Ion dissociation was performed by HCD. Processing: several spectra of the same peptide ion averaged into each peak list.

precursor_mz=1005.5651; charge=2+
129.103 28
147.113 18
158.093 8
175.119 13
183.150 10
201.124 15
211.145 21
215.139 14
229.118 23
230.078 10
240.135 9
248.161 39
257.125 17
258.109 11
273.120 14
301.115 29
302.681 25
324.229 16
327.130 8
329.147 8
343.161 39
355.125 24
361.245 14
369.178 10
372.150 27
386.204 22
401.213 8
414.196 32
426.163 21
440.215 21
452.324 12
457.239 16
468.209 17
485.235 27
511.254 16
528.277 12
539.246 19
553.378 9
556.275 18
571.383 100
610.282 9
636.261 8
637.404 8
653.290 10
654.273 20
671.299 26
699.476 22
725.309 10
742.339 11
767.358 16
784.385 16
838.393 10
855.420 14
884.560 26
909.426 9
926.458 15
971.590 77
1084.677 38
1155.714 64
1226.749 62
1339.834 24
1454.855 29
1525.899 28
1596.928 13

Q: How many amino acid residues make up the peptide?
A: Peptide length = 20 residues.

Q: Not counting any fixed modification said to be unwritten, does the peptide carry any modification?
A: No, nothing to report.

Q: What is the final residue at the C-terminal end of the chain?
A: Lysine, symbol K.

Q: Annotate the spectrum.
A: y(5)+ (571.383) | y(9)+ (971.590) | y(11)+ (1155.714) | y(12)+ (1226.749) | b(3)+ (343.161) | y(2)+ (248.161) | y(10)+ (1084.677) | b(4)+ (414.196) | y(14)+ (1454.855) | int(DNA) (301.115) | y(1)-H2O+ (129.103) | y(15)+ (1525.899) | int(DNAA) (372.150) | b(5)+ (485.235) | b(7)+ (671.299) | y(8)+ (884.560) | y(13)+ (1339.834) | b(2)+ (229.118) | a(4)+ (386.204) | y(6)+ (699.476) | int(PL) (211.145) | b(7)-NH3+ (654.273) | b(6)-NH3+ (539.246) | b(6)+ (556.275) | y(1)+ (147.113) | int(NAA) (257.125) | b(5)-NH3+ (468.209) | b(8)+ (784.385) | a(5)+ (457.239) | b(8)-NH3+ (767.358) | int(PLI) (324.229) | b(10)+ (926.458) | a(2)+ (201.124) | int(IT) (215.139) | y(3)+ (361.245) | int(SGQ) (273.120) | b(9)+ (855.420) | y(16)+ (1596.928) | a(6)+ (528.277) | int(KPLI) (452.324) | int(AAD) (258.109) | int(DN) (230.078) | b(9)-NH3+ (838.393) | int(PL-CO) (183.150) | b(7)-H2O+ (653.290) | b(10)-NH3+ (909.426) | y(5)-H2O+ (553.378) | int(AAAD) (329.147) | int(SGQK) (401.213)

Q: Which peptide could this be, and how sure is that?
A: LDNAAADLAAISGQKPLITK, 99%

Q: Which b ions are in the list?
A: b2, b3, b4, b5, b6, b7, b8, b9 and b10.

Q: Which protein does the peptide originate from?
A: Large ribosomal subunit protein uL5 (rplE, P62399), residues 50 to 69.

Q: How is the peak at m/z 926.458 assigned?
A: The signal at m/z 926.458 corresponds to b(10)+, namely the first 10 residues (LDNAAADLAA), charge 1+.